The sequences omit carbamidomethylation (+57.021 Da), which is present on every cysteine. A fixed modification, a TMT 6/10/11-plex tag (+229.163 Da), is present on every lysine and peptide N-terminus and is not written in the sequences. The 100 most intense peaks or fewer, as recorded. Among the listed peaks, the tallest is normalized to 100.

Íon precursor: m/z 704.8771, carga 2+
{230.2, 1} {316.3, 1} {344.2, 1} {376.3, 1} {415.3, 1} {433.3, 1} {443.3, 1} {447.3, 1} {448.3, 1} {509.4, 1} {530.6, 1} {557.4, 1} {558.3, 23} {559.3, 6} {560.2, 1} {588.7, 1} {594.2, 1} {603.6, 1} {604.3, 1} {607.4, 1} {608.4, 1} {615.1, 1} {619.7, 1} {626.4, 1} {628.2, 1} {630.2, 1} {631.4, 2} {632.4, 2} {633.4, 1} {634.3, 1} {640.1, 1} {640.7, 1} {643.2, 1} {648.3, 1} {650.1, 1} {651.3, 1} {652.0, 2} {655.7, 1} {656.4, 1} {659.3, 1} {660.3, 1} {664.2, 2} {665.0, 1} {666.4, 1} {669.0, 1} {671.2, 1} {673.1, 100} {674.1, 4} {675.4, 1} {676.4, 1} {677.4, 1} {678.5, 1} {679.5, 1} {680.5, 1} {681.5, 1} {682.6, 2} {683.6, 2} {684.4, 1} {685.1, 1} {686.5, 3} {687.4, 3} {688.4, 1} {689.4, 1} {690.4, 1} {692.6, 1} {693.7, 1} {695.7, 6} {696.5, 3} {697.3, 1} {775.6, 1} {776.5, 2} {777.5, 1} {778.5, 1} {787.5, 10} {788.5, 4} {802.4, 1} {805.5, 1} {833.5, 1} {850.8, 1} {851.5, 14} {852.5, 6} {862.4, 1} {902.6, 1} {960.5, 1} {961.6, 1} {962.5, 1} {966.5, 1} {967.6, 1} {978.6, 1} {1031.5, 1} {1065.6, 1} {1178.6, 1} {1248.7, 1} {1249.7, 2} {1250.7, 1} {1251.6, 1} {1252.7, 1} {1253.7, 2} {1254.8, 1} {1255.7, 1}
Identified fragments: 558.3 [b3], 851.5 [y6], 852.5 [y6+i], 559.3 [b3+i]
Peptide call: NVDPM(ox)SSGK
Certainty: fairly confident, 95%
Also possible: none close
Mods: oxidation on M5
Formula: C53[13C]8H103N13[15N]2O20S
Error: -2.6 ppm
Bonds covered: 1 of 8
Protein's organism: Homo sapiens
Observed mass: 1407.740 Da

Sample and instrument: The origin of the sample is Homo sapiens. The protease here was trypsin. Precursors were fragmented using CID; instrument: Orbitrap Fusion. Fragments were measured at unit resolution, so match them within 0.5 m/z.